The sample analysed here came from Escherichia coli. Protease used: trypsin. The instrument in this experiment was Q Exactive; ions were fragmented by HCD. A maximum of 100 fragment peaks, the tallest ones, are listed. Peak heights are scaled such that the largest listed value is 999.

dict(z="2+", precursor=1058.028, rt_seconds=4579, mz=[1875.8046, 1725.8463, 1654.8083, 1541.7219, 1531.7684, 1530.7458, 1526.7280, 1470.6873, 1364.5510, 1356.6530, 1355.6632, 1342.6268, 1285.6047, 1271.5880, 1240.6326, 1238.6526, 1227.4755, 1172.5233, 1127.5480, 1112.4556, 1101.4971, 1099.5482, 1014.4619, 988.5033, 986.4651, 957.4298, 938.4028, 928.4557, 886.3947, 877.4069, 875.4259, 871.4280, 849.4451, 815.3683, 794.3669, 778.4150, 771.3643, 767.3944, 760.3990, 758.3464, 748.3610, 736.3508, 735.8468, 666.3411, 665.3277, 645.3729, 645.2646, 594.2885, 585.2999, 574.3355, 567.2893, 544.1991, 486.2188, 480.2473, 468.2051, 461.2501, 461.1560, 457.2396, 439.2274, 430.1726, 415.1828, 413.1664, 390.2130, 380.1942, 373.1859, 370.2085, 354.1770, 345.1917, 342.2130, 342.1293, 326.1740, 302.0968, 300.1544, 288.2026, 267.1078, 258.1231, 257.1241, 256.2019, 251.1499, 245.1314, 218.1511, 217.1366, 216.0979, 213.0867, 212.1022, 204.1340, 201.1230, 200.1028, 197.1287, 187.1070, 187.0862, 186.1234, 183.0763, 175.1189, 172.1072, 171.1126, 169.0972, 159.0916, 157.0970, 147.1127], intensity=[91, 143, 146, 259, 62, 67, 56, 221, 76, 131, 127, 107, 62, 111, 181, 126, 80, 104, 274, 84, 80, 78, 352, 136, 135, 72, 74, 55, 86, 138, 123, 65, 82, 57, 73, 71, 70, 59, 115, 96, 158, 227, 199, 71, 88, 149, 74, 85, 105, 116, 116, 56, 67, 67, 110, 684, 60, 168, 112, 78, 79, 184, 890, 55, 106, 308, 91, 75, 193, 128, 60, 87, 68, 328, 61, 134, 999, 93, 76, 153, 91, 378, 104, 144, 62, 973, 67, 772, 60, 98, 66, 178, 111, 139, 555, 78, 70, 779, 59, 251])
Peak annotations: 147.1127 = y1 +K | 204.1340 = y2 +G | 390.2130 = y3 +W | 461.2501 = y4 +A | 574.3355 = y5 +I | 645.3729 = y6 +A | 760.3990 = y7 +D | 875.4259 = y8 +D | 988.5033 = y9 +I | 1238.6526 = y11 +HL | 1530.7458 = y13 +YE | 200.1028 = b2 +[+57.0215]-AA | 257.1241 = b3 +G | 370.2085 = b4 +L | 457.2396 = b5 +S | 585.2999 = b6 +Q | 748.3610 = b7 +Y | 877.4069 = b8 +E | 1014.4619 = b9 +H | 1127.5480 = b10 +L | 1240.6326 = b11 +I | 1355.6632 = b12 +D | 1470.6873 = b13 +D | 735.8468 = b13++ | 1541.7219 = b14 +A | 771.3643 = b14++ | 1654.8083 = b15 +I | 1725.8463 = b16 +A | 186.1234 = y2-H2O | 187.1070 = y2-NH3 | 373.1859 = y3-NH3 | 439.2274 = b5-H2O | 567.2893 = b6-H2O | 172.1072 = a2 | 342.2130 = a4 | 986.4651 = a9 | 1099.5482 = a10 | 171.1126 = internal GL | 201.1230 = internal LS | 216.0979 = internal SQ | 251.1499 = internal HL | 258.1231 = internal AW | 267.1078 = internal EH | 300.1544 = internal DAI | 302.0968 = internal DDA | 380.1942 = internal EHL | 415.1828 = internal IDDA | 430.1726 = internal YEH | 159.0916 = immonium W | 736.3508 = b13++ iso1
First choice: [+57.0215]-AAGLSQYEHLIDDAIAWGK
Estimated probability: 0.70